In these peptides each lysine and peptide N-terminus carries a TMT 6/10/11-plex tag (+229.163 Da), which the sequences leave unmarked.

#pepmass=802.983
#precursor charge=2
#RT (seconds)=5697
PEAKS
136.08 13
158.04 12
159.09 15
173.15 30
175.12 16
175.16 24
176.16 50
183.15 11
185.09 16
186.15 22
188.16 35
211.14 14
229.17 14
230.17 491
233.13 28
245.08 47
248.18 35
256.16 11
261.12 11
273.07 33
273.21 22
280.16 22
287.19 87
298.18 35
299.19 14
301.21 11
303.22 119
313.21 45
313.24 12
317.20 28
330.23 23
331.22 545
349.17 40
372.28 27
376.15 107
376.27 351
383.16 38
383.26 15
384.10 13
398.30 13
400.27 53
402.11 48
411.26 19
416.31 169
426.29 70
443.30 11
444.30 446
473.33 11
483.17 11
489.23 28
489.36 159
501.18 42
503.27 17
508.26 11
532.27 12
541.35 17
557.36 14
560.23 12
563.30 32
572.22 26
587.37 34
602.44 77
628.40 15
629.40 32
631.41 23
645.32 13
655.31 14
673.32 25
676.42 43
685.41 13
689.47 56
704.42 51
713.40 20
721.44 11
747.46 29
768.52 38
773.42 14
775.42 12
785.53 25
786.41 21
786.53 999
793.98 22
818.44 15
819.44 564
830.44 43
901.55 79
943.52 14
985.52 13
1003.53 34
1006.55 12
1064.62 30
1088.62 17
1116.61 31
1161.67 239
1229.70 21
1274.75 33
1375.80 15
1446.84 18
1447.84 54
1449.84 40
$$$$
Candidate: TLPYDPSLLK
P(correct): 0.99
Mods: only the fixed ones | Elemental formula: C70[13C]8H127N13[15N]2O20 | Calculated mass: 1603.9591 Da | Backbone bonds with an ion: 9 of 9 | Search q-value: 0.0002 | Source protein: deoxyribose-phosphate aldolase (Dera, Q7K209) | Location: 14-23 | Stretches of unproven order: none
Ions assigned: 786.53 -> y5, 819.44 -> b5, 331.22 -> b1, 230.17 -> whole tag, 444.30 -> b2, 376.27 -> y1, 1161.67 -> y8, 416.31 -> a2, 489.36 -> y2, 303.22 -> a1, 376.15 -> PYD internal, 901.55 -> y6, 602.44 -> y3, 426.29 -> b2-H2O, 689.47 -> y4, 704.42 -> b4, 676.42 -> a4, 768.52 -> y5-H2O, 298.18 -> PSL internal, 1003.53 -> b7, 1274.75 -> y9, 1116.61 -> b8, 1064.62 -> y7, 489.23 -> LPYD internal, 233.13 -> PY-CO internal, 673.32 -> PYDPSL internal, 280.16 -> PSL-H2O internal, 793.98 -> precursor-H2O²⁺, 1229.70 -> b9, 411.26 -> PSLL internal, 541.35 -> b3, 1088.62 -> a8, 185.09 -> PS internal, 211.14 -> LP internal, 136.08 -> immonium Y, 985.52 -> b7-H2O, 560.23 -> PYDPS internal, 261.12 -> PY internal, 183.15 -> LP-CO internal

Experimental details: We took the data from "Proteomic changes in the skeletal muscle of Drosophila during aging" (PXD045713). The analysed material came from Drosophila melanogaster. Sample conditions: run type: fraction series; strain: w1118; material: thorax (skeletal muscle), male; mixed conditions: age 1 week and 8 weeks; fraction: 1. Proteins were digested with trypsin. Acquisition: HCD on Orbitrap Fusion.